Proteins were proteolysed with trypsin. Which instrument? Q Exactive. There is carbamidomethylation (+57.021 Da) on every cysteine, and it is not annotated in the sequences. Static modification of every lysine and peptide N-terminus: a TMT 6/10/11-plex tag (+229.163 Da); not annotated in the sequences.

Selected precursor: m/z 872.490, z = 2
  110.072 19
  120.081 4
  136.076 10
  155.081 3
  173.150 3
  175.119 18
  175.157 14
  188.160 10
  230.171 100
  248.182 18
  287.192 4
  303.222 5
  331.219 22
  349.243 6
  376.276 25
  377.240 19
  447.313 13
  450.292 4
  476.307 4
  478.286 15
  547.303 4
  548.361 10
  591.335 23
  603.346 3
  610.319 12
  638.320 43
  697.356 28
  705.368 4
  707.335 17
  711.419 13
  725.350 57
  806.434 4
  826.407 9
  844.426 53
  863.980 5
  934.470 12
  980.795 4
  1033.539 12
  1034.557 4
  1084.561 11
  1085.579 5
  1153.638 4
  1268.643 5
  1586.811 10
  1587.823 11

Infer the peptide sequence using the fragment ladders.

Precursor m/z 872.490, charge 2+, neutral mass 1742.965 Da.

y-ion ladder, read starting at the C-terminus, from H2O plus a proton (19.018):
y1 376.276: +357.258 = K(+229.16)
y2 447.313: +71.037 = A
y3 548.361: +101.048 = T
y4 711.419: +163.058 = Y
y? 1153.638: +442.219 = residues left unassigned
Delta mass, final y ion to intact peptide (MH+): 590.33 = residues left unassigned

b series, N-terminal end first, starting from the mass of a proton (1.007):
b1 377.240: +376.233 = F with the terminal +229.16
b2 476.307: +99.067 = V
b3 591.335: +115.028 = D
b4 705.368: +114.033 = N
b5 806.434: +101.066 = T

The complement of y 711.419 lies 227.13 from b 806.434: a gap consistent with A + R, or L/I + N, or Q + V

That gives FVDNT[227.13]YTAK; these steps do not settle the rest.

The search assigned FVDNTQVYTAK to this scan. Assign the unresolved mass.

QV accounts for the 227.13 gap (calc. 227.127).
Peptide mass: 1742.961 Da (calculated).

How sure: firm
Interpreted peaks: imm F = 120.081; imm Y = 136.076; cleaved tag = 230.171; a1 = 349.243; y1 = 376.276; b1 = 377.240; y2 = 447.313; b2 = 476.307; y3 = 548.361; b3 = 591.335; b4 = 705.368; y4 = 711.419; b5 = 806.434; prec-NH3 2+ = 863.980; b6 = 934.470; b7 = 1033.539; y8 = 1153.638; y9 = 1268.643